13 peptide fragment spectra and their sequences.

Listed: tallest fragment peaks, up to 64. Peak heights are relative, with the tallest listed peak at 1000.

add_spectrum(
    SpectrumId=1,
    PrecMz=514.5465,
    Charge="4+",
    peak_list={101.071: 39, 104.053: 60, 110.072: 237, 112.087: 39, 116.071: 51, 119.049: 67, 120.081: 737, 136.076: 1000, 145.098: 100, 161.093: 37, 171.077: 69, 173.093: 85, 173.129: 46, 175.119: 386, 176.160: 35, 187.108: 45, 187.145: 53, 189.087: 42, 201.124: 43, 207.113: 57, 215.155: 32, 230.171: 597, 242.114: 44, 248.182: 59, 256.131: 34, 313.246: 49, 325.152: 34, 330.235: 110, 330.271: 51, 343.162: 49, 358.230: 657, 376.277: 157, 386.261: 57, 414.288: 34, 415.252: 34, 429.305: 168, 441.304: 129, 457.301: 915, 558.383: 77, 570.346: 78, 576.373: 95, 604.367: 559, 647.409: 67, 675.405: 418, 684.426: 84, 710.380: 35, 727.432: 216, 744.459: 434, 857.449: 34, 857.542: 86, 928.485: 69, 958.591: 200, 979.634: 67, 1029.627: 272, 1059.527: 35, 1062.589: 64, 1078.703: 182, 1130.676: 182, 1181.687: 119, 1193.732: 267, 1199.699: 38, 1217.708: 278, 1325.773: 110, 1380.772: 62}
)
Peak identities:
175.119,y1
647.409,y3
744.459,y4
857.542,y5
958.591,y6
1029.627,y7
1130.676,y8
1217.708,y9
1380.772,y10
358.230,b1
457.301,b2
604.367,b3
675.405,b4
727.432,y4-NH3
1199.699,y9-H2O
330.235,a1
429.305,a2
576.373,a3
145.098,internal TA-CO
161.093,internal ST-CO
171.077,internal ST-H2O
173.093,internal TA
189.087,internal ST
570.346,internal PK(+229.16)D
101.071,immonium Q
112.087,immonium R-NH3
120.081,immonium F
136.076,immonium Y
230.171,whole tag
Top hit: (+229.16)-QVFAYSTATIPK(+229.16)DR (confident)
Cleavages seen: 12 of 13 | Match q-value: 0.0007 | Protein: Sickle tail protein homolog (KIAA1217, Q5T5P2) | Order not shown by the fragments: K12-D13

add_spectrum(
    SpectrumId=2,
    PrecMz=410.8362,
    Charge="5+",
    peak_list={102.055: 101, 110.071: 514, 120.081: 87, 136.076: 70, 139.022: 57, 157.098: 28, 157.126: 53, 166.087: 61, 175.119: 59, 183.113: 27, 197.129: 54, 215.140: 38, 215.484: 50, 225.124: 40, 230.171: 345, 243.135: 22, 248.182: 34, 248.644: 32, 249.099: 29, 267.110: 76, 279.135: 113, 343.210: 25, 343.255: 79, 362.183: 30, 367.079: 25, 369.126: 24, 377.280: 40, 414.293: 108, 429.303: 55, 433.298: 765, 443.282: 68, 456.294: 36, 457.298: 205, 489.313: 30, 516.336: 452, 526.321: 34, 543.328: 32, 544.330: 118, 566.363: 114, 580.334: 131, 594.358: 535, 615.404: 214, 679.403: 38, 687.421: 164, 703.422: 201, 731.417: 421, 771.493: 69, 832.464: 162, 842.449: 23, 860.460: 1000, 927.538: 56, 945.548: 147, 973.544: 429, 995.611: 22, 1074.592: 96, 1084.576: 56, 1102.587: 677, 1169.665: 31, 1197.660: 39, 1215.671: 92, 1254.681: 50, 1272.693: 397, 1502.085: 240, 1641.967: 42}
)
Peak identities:
433.298,y2
580.334,y3
679.403,y4
457.298,b2
594.358,b3
731.417,b4
860.460,b5
973.544,b6
1102.587,b7
1215.671,b8
1272.693,b9
516.336,y3-CH4SO
615.404,y4-CH4SO
771.493,y6-CH4SO
842.449,b5-H2O
1084.576,b7-H2O
1197.660,b8-H2O
1254.681,b9-H2O
429.303,a2
566.363,a3
703.422,a4
832.464,a5
945.548,a6
1074.592,a7
157.098,internal GV
215.140,internal EL-CO
225.124,internal EL-H2O
243.135,internal EL
249.099,internal HE-H2O
267.110,internal HE
102.055,immonium E
110.071,immonium H
230.171,whole tag
Top hit: (+229.16)-NLHHELELGVVM(+15.99)GK(+229.16) (confident)
Cleavages seen: 11 of 13 | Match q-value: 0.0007 | Protein: Oxaloacetate tautomerase FAHD1, mitochondrial (FAHD1, Q6P587) | Order not shown by the fragments: N1-L2, G13-K14

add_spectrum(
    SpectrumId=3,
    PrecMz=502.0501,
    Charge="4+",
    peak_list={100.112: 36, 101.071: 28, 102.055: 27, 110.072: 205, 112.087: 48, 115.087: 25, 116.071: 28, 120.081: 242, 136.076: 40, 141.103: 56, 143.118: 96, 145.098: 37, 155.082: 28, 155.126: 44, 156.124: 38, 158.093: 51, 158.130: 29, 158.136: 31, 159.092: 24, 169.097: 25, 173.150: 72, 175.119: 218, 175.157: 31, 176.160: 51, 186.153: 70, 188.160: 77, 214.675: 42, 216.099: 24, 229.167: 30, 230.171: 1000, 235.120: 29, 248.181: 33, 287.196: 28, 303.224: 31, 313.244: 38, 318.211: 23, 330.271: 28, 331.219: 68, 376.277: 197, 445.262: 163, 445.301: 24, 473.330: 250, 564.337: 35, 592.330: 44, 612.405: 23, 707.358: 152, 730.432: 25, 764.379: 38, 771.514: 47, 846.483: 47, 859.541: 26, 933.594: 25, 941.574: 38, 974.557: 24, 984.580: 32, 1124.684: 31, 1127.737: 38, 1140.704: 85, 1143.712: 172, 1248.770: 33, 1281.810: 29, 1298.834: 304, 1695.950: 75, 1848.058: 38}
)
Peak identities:
376.277,y1
473.330,y2
1298.834,y8
331.219,b1
445.262,b2
592.330,b3
707.358,b4
764.379,b5
612.405,y3-NH3
1127.737,y6-NH3
1281.810,y8-NH3
303.224,a1
564.337,a3
112.087,immonium R-NH3
120.081,immonium F
230.171,whole tag
Top hit: (+229.16)-TNFDGPSAK(+229.16)RPK(+229.16) (confident)
Cleavages seen: 7 of 11 | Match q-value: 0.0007 | Protein: EKC/KEOPS complex subunit GON7 (GON7, Q9BXV9) | Order not shown by the fragments: P6-R10

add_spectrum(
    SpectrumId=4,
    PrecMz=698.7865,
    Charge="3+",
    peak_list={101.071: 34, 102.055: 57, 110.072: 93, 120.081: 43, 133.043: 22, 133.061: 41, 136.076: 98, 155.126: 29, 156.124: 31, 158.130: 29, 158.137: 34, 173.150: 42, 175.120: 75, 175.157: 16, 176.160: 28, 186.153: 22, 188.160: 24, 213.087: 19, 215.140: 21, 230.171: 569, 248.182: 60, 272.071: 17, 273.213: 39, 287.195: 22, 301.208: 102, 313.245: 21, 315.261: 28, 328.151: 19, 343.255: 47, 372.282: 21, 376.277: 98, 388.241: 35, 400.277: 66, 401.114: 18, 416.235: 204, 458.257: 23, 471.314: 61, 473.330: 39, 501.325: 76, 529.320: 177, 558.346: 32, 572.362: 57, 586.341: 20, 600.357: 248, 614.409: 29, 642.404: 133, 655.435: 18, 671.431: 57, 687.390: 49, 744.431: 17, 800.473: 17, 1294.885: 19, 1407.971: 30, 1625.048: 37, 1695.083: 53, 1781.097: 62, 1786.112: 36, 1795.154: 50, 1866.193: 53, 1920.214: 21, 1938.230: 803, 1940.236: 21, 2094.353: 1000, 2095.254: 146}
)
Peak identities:
376.277,y1
1294.885,y5
1407.971,y6
1695.083,y9
301.208,b1
400.277,b2
471.314,b3
558.346,b4
687.390,b5
800.473,b6
273.213,a1
372.282,a2
2094.353,prec
102.055,immonium E
120.081,immonium F
230.171,whole tag
Top hit: (+229.16)-AVASEIFK(+229.16)GK(+229.16)K(+229.16) (probable)
Cleavages seen: 7 of 10 | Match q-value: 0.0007 | Protein: Unconventional myosin-Ic (MYO1C, O00159) | Order not shown by the fragments: F7-K10

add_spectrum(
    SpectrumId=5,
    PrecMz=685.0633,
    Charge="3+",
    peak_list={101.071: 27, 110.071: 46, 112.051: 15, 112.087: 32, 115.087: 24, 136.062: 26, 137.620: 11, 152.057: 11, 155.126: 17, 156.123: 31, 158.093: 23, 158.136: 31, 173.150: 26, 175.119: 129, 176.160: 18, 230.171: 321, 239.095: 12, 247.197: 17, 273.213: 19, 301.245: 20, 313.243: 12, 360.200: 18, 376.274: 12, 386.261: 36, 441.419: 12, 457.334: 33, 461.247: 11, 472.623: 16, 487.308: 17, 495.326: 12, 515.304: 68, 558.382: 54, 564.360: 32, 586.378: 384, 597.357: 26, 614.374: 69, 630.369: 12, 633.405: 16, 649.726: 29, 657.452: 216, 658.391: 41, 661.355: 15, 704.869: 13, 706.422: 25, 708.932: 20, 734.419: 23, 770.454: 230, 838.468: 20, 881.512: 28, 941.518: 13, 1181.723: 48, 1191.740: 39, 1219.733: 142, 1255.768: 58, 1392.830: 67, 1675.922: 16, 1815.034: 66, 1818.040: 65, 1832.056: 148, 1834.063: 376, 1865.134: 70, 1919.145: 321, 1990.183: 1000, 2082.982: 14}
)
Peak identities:
175.119,y1
360.200,y3
461.247,y4
770.454,y7
564.360,y8 2+
1255.768,y9
1392.830,y10
661.355,b3
158.093,y1-NH3
597.357,b3-CH4SO
734.419,b4-CH4SO
1219.733,b6-CH4SO
101.071,immonium Q
110.071,immonium H
112.087,immonium R-NH3
230.171,whole tag
Top hit: (+42.01)-M(+15.99)NK(+229.16)HQK(+229.16)PVLTGQR (probable)
Cleavages seen: 7 of 12 | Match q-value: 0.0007 | Protein: eIF5-mimic protein 1 (BZW2, Q9Y6E2) | Order not shown by the fragments: M1-K3, P7-L9, G11-Q12

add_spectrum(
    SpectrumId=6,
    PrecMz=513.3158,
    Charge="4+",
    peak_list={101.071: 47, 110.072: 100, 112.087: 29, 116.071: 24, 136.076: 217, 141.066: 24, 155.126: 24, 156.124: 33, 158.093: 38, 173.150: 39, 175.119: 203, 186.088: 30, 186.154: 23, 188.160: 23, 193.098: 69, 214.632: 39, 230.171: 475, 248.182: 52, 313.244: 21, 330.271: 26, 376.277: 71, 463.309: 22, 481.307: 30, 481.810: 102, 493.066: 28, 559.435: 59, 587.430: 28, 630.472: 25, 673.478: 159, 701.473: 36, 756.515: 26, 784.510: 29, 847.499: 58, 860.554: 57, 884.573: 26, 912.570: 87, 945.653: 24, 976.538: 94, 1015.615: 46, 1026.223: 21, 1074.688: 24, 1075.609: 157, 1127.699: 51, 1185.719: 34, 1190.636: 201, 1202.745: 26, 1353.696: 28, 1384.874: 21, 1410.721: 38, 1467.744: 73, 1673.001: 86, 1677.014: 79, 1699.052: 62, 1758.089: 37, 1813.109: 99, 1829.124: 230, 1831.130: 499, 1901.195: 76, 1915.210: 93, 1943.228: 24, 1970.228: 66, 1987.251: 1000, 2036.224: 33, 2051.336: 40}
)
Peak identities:
175.119,y1
860.554,y6
481.307,y7 2+
1074.688,y8
1202.745,y9
587.430,b1
701.473,b2
158.093,y1-NH3
1185.719,y9-NH3
784.510,b3-CH4SO
912.570,b4-CH4SO
1699.052,b10-CH4SO
559.435,a1
673.478,a2
101.071,immonium Q
112.087,immonium R-NH3
230.171,whole tag
Top hit: (+229.16)-K(+229.16)NM(+15.99)QLTAGSK(+229.16)LR (probable)
Cleavages seen: 7 of 11 | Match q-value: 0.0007 | Protein: Pre-mRNA-splicing factor SPF27 (BCAS2, O75934) | Order not shown by the fragments: A7-L11

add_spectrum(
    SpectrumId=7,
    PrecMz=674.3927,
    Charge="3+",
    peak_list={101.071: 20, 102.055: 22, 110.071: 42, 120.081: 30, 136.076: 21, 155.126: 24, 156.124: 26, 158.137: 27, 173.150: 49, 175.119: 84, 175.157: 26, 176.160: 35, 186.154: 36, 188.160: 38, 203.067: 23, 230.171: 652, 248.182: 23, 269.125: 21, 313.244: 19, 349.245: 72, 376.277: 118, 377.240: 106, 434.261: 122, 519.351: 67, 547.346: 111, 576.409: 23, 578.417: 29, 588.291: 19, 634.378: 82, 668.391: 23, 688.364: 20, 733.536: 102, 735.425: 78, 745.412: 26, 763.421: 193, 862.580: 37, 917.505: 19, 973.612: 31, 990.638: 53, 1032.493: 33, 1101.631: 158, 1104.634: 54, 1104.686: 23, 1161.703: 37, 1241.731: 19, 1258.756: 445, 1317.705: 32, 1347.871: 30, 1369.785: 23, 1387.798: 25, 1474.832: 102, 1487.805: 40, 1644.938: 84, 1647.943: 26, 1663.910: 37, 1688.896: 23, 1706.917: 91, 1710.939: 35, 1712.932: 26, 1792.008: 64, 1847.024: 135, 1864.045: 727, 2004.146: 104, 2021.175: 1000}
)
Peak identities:
376.277,y1
733.536,y2
862.580,y3
990.638,y4
1104.686,y5
1161.703,y6
1258.756,y7
1387.798,y8
1474.832,y9
1644.938,y11
377.240,b1
434.261,b2
547.346,b3
634.378,b4
763.421,b5
973.612,y4-NH3
1241.731,y7-NH3
1369.785,y8-H2O
745.412,b5-H2O
349.245,a1
519.351,a3
735.425,a5
668.391,prec-H2O 3+
2021.175,prec
269.125,internal PGN
101.071,immonium Q
102.055,immonium E
120.081,immonium F
230.171,whole tag
Top hit: (+229.16)-FGISEPGNQEK(+229.16)K(+229.16) (confident)
Cleavages seen: 11 of 11 | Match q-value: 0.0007 | Order not shown by the fragments: none

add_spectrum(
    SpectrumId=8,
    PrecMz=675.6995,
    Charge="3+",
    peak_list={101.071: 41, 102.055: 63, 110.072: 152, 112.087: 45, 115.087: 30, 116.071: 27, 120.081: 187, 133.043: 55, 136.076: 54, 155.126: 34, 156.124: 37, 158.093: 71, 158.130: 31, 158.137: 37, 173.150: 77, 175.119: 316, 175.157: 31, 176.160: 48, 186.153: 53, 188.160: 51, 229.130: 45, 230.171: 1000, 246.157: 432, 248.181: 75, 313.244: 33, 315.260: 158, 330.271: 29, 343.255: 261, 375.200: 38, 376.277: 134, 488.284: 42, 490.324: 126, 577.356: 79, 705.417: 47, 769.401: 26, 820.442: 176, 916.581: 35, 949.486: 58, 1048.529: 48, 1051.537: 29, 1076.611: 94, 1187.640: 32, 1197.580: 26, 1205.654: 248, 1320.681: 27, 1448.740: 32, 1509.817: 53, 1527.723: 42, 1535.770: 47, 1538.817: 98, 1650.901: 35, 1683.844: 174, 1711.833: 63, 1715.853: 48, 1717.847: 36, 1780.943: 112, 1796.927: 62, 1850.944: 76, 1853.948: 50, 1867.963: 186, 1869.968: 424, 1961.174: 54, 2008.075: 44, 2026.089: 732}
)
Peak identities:
175.119,y1
246.157,y2
375.200,y3
488.284,y4
916.581,y6
1076.611,y7
1205.654,y8
1320.681,y9
1448.740,y10
1535.770,y11
343.255,b1
490.324,b2
577.356,b3
705.417,b4
820.442,b5
949.486,b6
1650.901,b10
158.093,y1-NH3
229.130,y2-NH3
1187.640,y8-H2O
315.260,a1
101.071,immonium Q
102.055,immonium E
112.087,immonium R-NH3
120.081,immonium F
133.043,immonium C(cam)
230.171,whole tag
Top hit: (+229.16)-LFSQDEC(+57.02)AK(+229.16)IEAR (confident)
Cleavages seen: 11 of 12 | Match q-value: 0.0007 | Protein: RNA demethylase ALKBH5 (ALKBH5, Q6P6C2) | Order not shown by the fragments: A8-K9

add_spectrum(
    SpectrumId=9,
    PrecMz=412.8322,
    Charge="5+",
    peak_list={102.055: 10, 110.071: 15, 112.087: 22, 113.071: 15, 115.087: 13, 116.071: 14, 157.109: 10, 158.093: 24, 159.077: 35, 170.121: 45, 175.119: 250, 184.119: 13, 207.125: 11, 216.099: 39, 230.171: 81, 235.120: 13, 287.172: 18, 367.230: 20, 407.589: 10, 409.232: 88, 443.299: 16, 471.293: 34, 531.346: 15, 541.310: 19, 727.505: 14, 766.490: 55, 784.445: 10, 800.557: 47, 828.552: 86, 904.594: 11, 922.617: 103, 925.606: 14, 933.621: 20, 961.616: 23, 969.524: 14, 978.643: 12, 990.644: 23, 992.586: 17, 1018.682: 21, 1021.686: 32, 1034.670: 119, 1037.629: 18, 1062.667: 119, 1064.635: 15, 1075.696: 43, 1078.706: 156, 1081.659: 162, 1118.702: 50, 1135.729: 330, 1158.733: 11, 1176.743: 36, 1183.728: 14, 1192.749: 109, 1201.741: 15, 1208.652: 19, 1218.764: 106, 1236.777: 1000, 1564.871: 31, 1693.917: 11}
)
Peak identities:
175.119,y1
541.310,y5
784.445,y7
969.524,y9
1208.652,y12
1564.871,y15
1693.917,y16
367.230,b1
184.119,b1 2+
157.109,y1-H2O
158.093,y1-NH3
409.232,prec-H2O 5+
102.055,immonium E
110.071,immonium H
112.087,immonium R-NH3
230.171,whole tag
Top hit: (+229.16)-HESLRPAAGQSRPPTAR (probable)
Cleavages seen: 7 of 16 | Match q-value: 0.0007 | Protein: DCC-interacting protein 13-alpha (APPL1, Q9UKG1) | Order not shown by the fragments: S3-R5, P6-A8, G9-Q10, S11-R12, P13-A16

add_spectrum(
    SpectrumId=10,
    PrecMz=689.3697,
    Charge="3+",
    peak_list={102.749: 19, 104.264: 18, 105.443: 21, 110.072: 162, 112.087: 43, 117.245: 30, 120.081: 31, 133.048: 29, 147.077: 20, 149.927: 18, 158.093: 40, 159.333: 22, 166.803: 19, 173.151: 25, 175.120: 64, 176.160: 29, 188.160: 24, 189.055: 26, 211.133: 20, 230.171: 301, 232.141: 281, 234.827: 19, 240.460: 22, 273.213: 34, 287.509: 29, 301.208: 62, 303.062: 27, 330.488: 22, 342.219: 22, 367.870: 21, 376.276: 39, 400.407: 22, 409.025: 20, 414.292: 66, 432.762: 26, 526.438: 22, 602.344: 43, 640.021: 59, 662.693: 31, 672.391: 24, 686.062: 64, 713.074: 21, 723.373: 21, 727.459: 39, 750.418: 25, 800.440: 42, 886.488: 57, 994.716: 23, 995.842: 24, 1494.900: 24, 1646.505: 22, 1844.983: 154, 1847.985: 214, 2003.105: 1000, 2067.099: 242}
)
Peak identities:
175.120,y1
232.141,y2
301.208,b1
414.292,b2
800.440,b5
158.093,y1-NH3
273.213,a1
112.087,immonium R-NH3
230.171,whole tag
Top hit: (+229.16)-AIEQESQM(+15.99)SLK(+229.16)DGR (probable)
Cleavages seen: 5 of 13 | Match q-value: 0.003 | Protein: PMS1 protein homolog 1 (PMS1, P54277) | Order not shown by the fragments: E3-E5, S6-D12

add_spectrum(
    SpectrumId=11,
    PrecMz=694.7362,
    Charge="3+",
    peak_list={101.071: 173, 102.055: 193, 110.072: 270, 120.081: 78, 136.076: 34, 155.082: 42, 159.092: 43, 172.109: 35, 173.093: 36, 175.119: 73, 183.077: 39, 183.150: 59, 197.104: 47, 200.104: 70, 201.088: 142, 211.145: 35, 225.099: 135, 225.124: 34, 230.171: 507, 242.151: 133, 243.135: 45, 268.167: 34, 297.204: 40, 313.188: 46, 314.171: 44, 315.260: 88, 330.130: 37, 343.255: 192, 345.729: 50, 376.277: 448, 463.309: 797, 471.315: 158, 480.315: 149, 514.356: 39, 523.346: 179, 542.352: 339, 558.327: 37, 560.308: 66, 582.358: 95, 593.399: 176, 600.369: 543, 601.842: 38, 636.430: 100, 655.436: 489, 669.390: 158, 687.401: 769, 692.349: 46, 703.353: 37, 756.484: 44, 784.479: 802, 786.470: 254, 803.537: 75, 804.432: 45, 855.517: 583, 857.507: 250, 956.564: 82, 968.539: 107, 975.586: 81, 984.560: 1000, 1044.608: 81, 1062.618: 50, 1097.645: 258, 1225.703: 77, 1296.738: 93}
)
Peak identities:
376.277,y1
463.309,y2
600.369,y3
687.401,y4
786.470,y5
857.507,y6
343.255,b1
471.315,b2
542.352,b3
655.436,b4
784.479,b5
855.517,b6
984.560,b7
1097.645,b8
1225.703,b9
1296.738,b10
582.358,y3-H2O
669.390,y4-H2O
968.539,y7-NH3
315.260,a1
514.356,a3
756.484,a5
956.564,a7
172.109,internal QA-CO
173.093,internal EA-CO
183.077,internal EA-H2O
197.104,internal SH-CO
200.104,internal QA
201.088,internal EA
225.099,internal SH
225.124,internal LE-H2O
242.151,internal LQ
243.135,internal LE
313.188,internal QAL
314.171,internal ALE
330.130,internal EAE
101.071,immonium Q
102.055,immonium E
110.072,immonium H
230.171,whole tag
Top hit: (+229.16)-IQALEAELQAVSHSK(+229.16) (confident)
Cleavages seen: 14 of 14 | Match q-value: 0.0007 | Protein: Golgin subfamily A member 3 (GOLGA3, Q08378) | Order not shown by the fragments: none

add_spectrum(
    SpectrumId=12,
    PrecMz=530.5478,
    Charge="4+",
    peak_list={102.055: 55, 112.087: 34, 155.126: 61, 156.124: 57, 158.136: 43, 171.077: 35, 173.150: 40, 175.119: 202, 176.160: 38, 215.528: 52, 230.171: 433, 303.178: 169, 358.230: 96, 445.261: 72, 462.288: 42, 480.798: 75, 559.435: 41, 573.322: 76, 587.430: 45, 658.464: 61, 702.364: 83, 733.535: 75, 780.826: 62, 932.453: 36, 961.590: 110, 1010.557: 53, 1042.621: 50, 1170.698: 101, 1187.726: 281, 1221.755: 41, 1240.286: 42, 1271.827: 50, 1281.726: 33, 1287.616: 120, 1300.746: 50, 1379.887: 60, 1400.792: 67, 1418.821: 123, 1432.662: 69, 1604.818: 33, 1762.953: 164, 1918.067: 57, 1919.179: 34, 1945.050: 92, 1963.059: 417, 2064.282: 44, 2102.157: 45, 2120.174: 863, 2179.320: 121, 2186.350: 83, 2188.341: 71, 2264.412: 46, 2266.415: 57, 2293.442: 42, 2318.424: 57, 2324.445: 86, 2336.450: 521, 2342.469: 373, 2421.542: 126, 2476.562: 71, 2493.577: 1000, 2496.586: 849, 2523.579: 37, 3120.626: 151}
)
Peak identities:
175.119,y1
480.798,y6 2+
1187.726,y8
358.230,b1
445.261,b2
573.322,b3
702.364,b4
932.453,b6
1945.050,b13
1170.698,y8-NH3
1400.792,y10-NH3
102.055,immonium E
112.087,immonium R-NH3
230.171,whole tag
Top hit: (+229.16)-QSQETEARPSIMK(+229.16)R (probable)
Cleavages seen: 7 of 13 | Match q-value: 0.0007 | Protein: Zinc finger protein 638 (ZNF638, Q14966) | Order not shown by the fragments: T5-E6, A7-R8, P9-K13

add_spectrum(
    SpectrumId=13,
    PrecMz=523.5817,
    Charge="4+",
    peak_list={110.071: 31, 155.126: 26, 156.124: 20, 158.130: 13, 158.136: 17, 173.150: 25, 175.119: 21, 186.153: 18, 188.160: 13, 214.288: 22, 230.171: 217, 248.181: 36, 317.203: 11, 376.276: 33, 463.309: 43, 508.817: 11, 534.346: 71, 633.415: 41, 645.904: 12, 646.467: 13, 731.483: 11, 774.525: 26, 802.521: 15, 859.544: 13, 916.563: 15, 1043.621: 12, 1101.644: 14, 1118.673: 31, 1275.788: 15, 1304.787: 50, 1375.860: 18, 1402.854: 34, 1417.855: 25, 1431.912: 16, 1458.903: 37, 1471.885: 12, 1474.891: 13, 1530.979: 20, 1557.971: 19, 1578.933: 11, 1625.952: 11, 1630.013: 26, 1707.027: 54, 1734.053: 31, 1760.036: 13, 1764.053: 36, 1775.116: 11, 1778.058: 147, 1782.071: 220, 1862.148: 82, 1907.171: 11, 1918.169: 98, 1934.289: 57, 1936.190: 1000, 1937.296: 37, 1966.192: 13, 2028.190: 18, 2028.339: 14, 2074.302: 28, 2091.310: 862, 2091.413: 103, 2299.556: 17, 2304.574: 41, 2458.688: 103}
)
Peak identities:
376.276,y1
463.309,y2
534.346,y3
633.415,y4
1417.855,y11
1775.116,y12
317.203,b1
731.483,b3
802.521,b4
859.544,b5
916.563,b6
1101.644,b8
1458.903,b9
1557.971,b10
646.467,a2
774.525,a4
2091.310,prec
230.171,whole tag
Top hit: (+229.16)-SK(+229.16)GAGGQGK(+229.16)VASK(+229.16) (probable)
Cleavages seen: 11 of 12 | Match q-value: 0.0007 | Protein: Filamin-A (FLNA, P21333) | Order not shown by the fragments: Q7-G8

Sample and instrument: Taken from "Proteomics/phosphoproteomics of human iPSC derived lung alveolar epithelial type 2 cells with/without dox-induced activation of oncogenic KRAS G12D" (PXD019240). The analysed material came from Homo sapiens. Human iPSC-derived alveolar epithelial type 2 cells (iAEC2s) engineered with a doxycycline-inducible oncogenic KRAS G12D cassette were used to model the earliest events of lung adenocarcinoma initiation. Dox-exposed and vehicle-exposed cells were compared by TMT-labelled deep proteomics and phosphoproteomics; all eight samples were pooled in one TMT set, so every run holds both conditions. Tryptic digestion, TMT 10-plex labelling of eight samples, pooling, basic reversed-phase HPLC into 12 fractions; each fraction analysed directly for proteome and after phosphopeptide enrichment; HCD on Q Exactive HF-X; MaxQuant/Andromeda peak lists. The protease used was trypsin. The instrument was Q Exactive HF-X. Fragment m/z values are singly charged equivalents where a charge could be assigned, and as recorded otherwise.